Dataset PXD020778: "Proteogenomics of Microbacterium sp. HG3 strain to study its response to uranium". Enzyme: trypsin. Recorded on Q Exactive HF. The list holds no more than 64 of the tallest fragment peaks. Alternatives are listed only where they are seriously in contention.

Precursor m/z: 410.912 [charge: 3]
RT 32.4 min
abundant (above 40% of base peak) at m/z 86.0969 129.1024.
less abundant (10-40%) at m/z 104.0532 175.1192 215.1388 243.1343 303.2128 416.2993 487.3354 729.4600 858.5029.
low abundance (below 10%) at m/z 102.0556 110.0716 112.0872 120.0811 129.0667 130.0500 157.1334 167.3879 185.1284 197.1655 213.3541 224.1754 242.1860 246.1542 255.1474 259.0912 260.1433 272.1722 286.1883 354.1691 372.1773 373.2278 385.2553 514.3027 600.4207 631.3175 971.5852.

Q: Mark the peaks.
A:
175.1192 y1 +R
303.2128 y2 +K
416.2993 y3 +L
487.3354 y4 +A
600.4207 y5 +L
729.4600 y6 +E
858.5029 y7 +E
971.5852 y8 +L
260.1433 b2 +MK
373.2278 b3 +L
631.3175 b5 +EE
286.1883 y2-NH3
157.1334 internal-LA-CO
185.1284 internal-LA
215.1388 internal-LE-CO
242.1860 internal-KL
243.1343 internal-LE
259.0912 internal-EE
354.1691 internal-LEE-H2O
372.1773 internal-LEE
86.0969 Imm-L/I
102.0556 Imm-E
104.0532 Imm-M
112.0872 Imm-R-NH3

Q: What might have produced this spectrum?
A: MKLEELALKR
P(correct): 0.99
Competing matches: n/a

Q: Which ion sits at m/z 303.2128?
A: The peak at m/z 303.2128 is assigned to y2, which represents the last 2 residues (KR), charge 1+.

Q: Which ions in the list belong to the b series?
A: b2, b3 and b5.

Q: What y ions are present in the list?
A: y1, y2, y3, y4, y5, y6, y7 and y8.